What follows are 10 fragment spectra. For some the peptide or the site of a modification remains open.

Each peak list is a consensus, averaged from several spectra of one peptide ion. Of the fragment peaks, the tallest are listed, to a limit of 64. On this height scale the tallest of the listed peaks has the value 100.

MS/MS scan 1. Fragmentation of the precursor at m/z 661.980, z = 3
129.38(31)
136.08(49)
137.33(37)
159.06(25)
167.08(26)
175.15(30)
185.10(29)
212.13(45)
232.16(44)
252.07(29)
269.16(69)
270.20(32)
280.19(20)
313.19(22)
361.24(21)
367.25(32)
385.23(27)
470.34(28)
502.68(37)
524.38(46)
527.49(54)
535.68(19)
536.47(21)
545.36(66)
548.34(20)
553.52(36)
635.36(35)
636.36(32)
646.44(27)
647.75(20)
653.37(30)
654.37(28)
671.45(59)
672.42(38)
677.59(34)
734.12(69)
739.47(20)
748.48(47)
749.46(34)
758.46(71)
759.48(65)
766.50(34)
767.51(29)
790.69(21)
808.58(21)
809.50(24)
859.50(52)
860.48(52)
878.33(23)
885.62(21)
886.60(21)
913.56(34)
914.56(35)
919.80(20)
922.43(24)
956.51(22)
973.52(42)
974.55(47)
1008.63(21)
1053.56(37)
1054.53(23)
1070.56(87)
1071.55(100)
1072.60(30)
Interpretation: MHPSISIFPN(deam)TSFYEGR (high, 99%)
Modified residues: deamidation on N10 | Bond coverage: 11 of 16
Labelled peaks: 175.15 -> y1; 232.16 -> y2; 361.24 -> y3; 524.38 -> y4; 671.45 -> y5; 758.46 -> y6; 859.50 -> y7; 974.55 -> y8; 1071.55 -> y9; 536.47 -> y9++; 269.16 -> b2; 653.37 -> b6; 913.56 -> b8; 956.51 -> y8-H2O; 548.34 -> b5-H2O; 635.36 -> b6-H2O; 748.48 -> b7-H2O; 766.50 -> b7 or y13++; 136.08 -> imm. Y; 1072.60 -> y9 isotope

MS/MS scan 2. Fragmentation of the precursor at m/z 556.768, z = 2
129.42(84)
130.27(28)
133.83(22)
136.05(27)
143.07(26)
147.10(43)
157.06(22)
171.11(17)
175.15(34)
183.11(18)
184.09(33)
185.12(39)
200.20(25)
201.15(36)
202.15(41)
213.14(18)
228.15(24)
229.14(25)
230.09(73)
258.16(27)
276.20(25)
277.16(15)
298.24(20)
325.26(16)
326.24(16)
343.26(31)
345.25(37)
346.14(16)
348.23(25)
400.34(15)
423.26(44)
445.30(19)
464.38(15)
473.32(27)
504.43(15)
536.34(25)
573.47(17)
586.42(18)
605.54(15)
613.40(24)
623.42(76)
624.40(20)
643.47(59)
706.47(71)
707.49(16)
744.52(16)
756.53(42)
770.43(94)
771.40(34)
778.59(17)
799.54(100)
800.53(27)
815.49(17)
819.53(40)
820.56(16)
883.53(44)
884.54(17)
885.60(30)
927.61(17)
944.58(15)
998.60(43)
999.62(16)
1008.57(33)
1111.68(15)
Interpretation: NDIM(ox)SLFEK (high, 99%)
Modified residues: oxidation on M4 | Bond coverage: 8 of 8
Labelled peaks: 147.10 -> y1; 276.20 -> y2; 423.26 -> y3; 536.34 -> y4; 623.42 -> y5; 770.43 -> y6; 883.53 -> y7; 998.60 -> y8; 230.09 -> b2; 343.26 -> b3; 258.16 -> y2-H2O; 213.14 -> b2-NH3; 325.26 -> b3-H2O; 473.32 -> b4-NH3; 202.15 -> a2; 624.40 -> y5 isotope; 771.40 -> y6 isotope; 884.54 -> y7 isotope; 999.62 -> y8 isotope

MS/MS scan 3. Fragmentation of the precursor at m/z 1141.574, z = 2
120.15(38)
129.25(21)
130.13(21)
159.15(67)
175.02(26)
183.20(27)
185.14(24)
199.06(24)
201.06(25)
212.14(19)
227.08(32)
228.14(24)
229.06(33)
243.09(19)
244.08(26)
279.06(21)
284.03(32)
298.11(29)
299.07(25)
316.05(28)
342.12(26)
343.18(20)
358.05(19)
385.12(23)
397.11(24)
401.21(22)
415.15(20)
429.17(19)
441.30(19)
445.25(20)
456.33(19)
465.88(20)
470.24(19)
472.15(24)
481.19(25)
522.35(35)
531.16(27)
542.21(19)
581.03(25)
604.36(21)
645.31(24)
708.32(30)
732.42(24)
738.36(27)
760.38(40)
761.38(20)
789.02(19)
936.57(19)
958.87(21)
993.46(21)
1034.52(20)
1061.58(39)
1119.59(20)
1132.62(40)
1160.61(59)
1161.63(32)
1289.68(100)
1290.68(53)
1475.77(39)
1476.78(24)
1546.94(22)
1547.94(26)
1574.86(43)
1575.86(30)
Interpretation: RAATGFGVSTLVEWVLNNSSSS (high, 99%)
Modified residues: none | Bond coverage: 9 of 21
Labelled peaks: 481.19 -> y5; 708.32 -> y7; 993.46 -> y9; 228.14 -> b2; 604.36 -> b6; 760.38 -> b8; 1061.58 -> b11; 1160.61 -> b12; 581.03 -> b12++; 1289.68 -> b13; 645.31 -> b13++; 1475.77 -> b14; 738.36 -> b14++; 1574.86 -> b15; 129.25 -> a1; 429.17 -> a5; 732.42 -> a8; 1132.62 -> p-H2O++; 120.15 -> imm. F; 159.15 -> imm. W; 761.38 -> b8 isotope; 1161.63 -> b12 isotope; 1290.68 -> b13 isotope; 1476.78 -> b14 isotope; 1575.86 -> b15 isotope

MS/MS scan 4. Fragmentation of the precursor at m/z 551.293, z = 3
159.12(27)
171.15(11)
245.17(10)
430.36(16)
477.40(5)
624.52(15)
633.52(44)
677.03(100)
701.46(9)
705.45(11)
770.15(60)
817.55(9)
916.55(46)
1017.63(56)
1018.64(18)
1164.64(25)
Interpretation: LSVSTFTSENRPVSK (high, 99%)
Modified residues: none | Bond coverage: 7 of 14
Labelled peaks: 430.36 -> y4; 916.55 -> y8; 1017.63 -> y9; 1164.64 -> y10; 633.52 -> y11++; 677.03 -> y12++; 770.15 -> y14++; 624.52 -> y11-H2O++; 1018.64 -> y9 isotope

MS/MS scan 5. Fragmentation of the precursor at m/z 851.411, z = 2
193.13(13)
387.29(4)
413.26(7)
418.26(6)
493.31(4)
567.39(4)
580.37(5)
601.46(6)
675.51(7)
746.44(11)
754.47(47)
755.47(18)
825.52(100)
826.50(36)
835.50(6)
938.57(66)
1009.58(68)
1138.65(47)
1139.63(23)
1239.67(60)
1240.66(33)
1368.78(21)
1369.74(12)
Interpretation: LGYETEALAVYDAMR (high, 99%)
Modified residues: none | Bond coverage: 7 of 14
Labelled peaks: 754.47 -> y6; 825.52 -> y7; 413.26 -> y7++; 938.57 -> y8; 1009.58 -> y9; 1138.65 -> y10; 1239.67 -> y11; 1368.78 -> y12; 675.51 -> b6-H2O; 746.44 -> b7-H2O; 755.47 -> y6 isotope; 826.50 -> y7 isotope; 1139.63 -> y10 isotope; 1240.66 -> y11 isotope; 1369.74 -> y12 isotope

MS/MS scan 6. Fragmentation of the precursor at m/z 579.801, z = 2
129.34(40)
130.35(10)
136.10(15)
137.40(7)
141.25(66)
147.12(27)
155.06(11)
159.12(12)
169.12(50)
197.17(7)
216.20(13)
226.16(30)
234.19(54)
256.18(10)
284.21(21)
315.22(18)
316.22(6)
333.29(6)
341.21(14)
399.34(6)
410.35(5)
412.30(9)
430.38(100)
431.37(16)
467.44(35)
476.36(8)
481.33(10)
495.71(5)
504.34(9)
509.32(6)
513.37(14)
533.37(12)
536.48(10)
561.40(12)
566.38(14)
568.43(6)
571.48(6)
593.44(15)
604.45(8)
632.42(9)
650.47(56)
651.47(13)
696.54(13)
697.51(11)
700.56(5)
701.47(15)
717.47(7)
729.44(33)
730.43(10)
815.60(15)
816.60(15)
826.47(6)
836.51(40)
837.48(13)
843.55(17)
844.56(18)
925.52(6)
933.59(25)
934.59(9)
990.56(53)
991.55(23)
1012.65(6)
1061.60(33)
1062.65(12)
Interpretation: PAGPWGYPVSK (high, 99%)
Modified residues: none | Bond coverage: 10 of 10
Labelled peaks: 147.12 -> y1; 234.19 -> y2; 333.29 -> y3; 430.38 -> y4; 593.44 -> y5; 650.47 -> y6; 836.51 -> y7; 933.59 -> y8; 467.44 -> y8++; 990.56 -> y9; 495.71 -> y9++; 1061.60 -> y10; 169.12 -> b2; 226.16 -> b3; 509.32 -> b5; 566.38 -> b6; 729.44 -> b7; 826.47 -> b8; 925.52 -> b9; 1012.65 -> b10; 216.20 -> y2-H2O; 315.22 -> y3-H2O; 412.30 -> y4-H2O; 632.42 -> y6-H2O; 141.25 -> a2; 481.33 -> a5; 136.10 -> imm. Y; 159.12 -> imm. W; 431.37 -> y4 isotope; 651.47 -> y6 isotope; 730.43 -> b7 isotope; 837.48 -> y7 isotope; 934.59 -> y8 isotope; 991.55 -> y9 isotope; 1062.65 -> y10 isotope

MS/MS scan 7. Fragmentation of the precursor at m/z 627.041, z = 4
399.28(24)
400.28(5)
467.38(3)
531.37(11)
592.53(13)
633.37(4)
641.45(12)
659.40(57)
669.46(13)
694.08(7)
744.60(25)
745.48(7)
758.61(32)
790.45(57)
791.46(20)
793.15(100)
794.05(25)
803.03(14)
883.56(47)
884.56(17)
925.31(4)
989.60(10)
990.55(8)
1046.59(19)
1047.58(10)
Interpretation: RAQAELVDYHGSGMSIMEMSHR (fairly high, 90%)
Modified residues: none | Bond coverage: 10 of 21
Labelled peaks: 399.28 -> y3; 659.40 -> y5; 790.45 -> y6; 990.55 -> y8; 633.37 -> y11++; 694.08 -> y18+++; 669.46 -> b6; 883.56 -> b8; 1046.59 -> b9; 592.53 -> b10++; 758.61 -> b14++; 803.03 -> y14-H2O++; 793.15 -> b15-H2O++; 641.45 -> a6 or y5-H2O; 400.28 -> y3 isotope; 791.46 -> y6 isotope; 884.56 -> b8 isotope; 1047.58 -> b9 isotope

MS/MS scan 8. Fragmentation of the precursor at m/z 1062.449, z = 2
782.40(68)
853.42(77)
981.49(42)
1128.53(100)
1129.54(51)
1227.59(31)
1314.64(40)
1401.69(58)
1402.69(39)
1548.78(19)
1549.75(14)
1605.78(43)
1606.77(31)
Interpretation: NPGSYGFSSVFQAC(cam)C(cam)GSGGGK (fairly high, 90%)
Modified residues: carbamidomethylation on C14 and carbamidomethylation on C15 | Bond coverage: 9 of 20
Labelled peaks: 782.40 -> y8; 853.42 -> y9; 981.49 -> y10; 1128.53 -> y11; 1227.59 -> y12; 1314.64 -> y13; 1401.69 -> y14; 1548.78 -> y15; 1605.78 -> y16; 1129.54 -> y11 isotope; 1402.69 -> y14 isotope; 1549.75 -> y15 isotope; 1606.77 -> y16 isotope

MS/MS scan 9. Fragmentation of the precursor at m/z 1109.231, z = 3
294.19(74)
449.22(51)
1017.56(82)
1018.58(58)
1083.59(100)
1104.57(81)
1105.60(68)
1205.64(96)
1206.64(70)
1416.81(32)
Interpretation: QNS(ph)GPLPPVLPTTGLITSGPITSGQLNSSGAQR (very low, 25%); alternatively QNSGPLPPVLPTTGLITS(ph)GPITSGQLNSSGAQR (very low, 15%); alternatively QNSGPLPPVLPTTGLIT(ph)SGPITSGQLNSSGAQR (very low, 5%); alternatively QNSGPLPPVLPTT(ph)GLITSGPITSGQLNSSGAQR (very low, 5%); alternatively other (low, 50%)
Positional isomers that this scan does not fully resolve.
Labelled peaks for the first candidate: 1017.56 -> y10; 1104.57 -> y11; 1205.64 -> y12; 1083.59 -> b10; 449.22 -> b4-H2O; 1018.58 -> y10 isotope; 1105.60 -> y11 isotope; 1206.64 -> y12 isotope

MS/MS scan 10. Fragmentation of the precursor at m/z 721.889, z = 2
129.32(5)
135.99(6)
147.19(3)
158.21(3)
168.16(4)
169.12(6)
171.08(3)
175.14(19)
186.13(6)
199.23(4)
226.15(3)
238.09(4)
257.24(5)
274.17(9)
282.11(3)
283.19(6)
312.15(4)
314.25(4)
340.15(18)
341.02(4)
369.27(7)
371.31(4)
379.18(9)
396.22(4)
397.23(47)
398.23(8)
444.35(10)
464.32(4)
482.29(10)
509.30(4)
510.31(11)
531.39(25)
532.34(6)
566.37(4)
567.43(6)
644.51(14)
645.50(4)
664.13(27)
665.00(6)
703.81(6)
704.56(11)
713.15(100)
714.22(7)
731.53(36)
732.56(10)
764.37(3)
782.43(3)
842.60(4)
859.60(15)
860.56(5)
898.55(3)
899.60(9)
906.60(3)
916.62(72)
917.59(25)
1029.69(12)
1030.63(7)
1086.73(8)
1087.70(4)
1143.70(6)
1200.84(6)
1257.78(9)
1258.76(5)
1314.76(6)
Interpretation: QGGGGGLGQSISGIVR (high, 99%)
Modified residues: none | Bond coverage: 14 of 15
Labelled peaks: 175.14 -> y1; 274.17 -> y2; 444.35 -> y4; 531.39 -> y5; 644.51 -> y6; 731.53 -> y7; 859.60 -> y8; 916.62 -> y9; 1029.69 -> y10; 1086.73 -> y11; 1143.70 -> y12; 1200.84 -> y13; 1257.78 -> y14; 1314.76 -> y15; 186.13 -> b2; 257.24 -> y2-NH3; 369.27 -> y3-H2O; 842.60 -> y8-NH3; 898.55 -> y9-H2O; 899.60 -> y9-NH3; 168.16 -> b2-H2O; 169.12 -> b2-NH3; 226.15 -> b3-NH3; 282.11 -> b4-H2O; 283.19 -> b4-NH3; 340.15 -> b5-NH3; 396.22 -> b6-H2O; 397.23 -> b6-NH3; 509.30 -> b7-H2O; 510.31 -> b7-NH3; 566.37 -> b8-H2O; 567.43 -> b8-NH3; 782.43 -> b10-NH3; 713.15 -> p-H2O++; 398.23 -> b6-NH3 isotope; 532.34 -> y5 isotope; 645.50 -> y6 isotope; 732.56 -> y7 isotope; 860.56 -> y8 isotope; 917.59 -> y9 isotope; 1030.63 -> y10 isotope; 1087.70 -> y11 isotope; 1258.76 -> y14 isotope

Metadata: Sampled organism(s): Zea mays. The technique used to fragment the peptides was HCD. Fragments were measured at unit resolution, so match them within 0.5 m/z.